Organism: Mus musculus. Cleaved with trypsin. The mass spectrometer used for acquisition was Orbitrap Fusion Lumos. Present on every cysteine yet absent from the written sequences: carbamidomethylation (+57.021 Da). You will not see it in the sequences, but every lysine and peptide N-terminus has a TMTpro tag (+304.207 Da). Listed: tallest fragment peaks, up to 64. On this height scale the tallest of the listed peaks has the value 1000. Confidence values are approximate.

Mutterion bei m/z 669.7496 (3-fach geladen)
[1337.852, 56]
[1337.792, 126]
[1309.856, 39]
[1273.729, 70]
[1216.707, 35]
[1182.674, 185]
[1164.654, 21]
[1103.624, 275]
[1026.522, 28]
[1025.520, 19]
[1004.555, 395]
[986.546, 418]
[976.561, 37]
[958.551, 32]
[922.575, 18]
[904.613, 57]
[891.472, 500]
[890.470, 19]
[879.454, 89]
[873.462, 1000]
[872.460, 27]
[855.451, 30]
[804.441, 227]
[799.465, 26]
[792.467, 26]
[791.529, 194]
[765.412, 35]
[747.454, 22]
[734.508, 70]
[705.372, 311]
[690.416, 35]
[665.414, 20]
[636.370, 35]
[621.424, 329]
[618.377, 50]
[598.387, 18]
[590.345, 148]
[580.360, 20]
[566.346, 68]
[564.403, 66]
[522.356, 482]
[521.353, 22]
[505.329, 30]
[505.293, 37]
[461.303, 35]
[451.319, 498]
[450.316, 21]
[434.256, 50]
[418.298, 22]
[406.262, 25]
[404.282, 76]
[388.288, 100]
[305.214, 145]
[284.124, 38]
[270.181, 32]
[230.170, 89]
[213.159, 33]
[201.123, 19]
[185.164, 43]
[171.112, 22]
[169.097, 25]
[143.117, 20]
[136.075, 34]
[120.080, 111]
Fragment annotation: 873.462 [b6-18]; 891.472 [b6]; 451.319 [y1]; 522.356 [y2]; 986.546 [b7-18]; 1004.555 [b7]; 621.424 [y3]; 705.372 [b4]; 1103.624 [b8]; 804.441 [b5]; 791.529 [y5]; 590.345 [b3]; 305.214 [intact tag]; 404.282 [b1]; 734.508 [y4]; 1273.729 [b10]; 904.613 [y6]; 185.164 [int LV-28]; 976.561 [a7]; 1216.707 [b9]; 461.303 [b2]; 213.159 [int LV]; 270.181 [int VLG]; 505.329 [y2-17]; 171.112 [int LG]; 143.117 [int LG-28]; 201.123 [int SL]
Possible peptides:
#1 VGEDVSLVLGIVAK	0.99
Calculated mass: 2006.2273 Da
Error: -0.2 ppm
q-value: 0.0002
Protein: NLR family member X1 (Nlrx1, Q3TL44)
Protein positions: 529-542
Organism: Mus musculus
Measured neutral mass: 2006.227 Da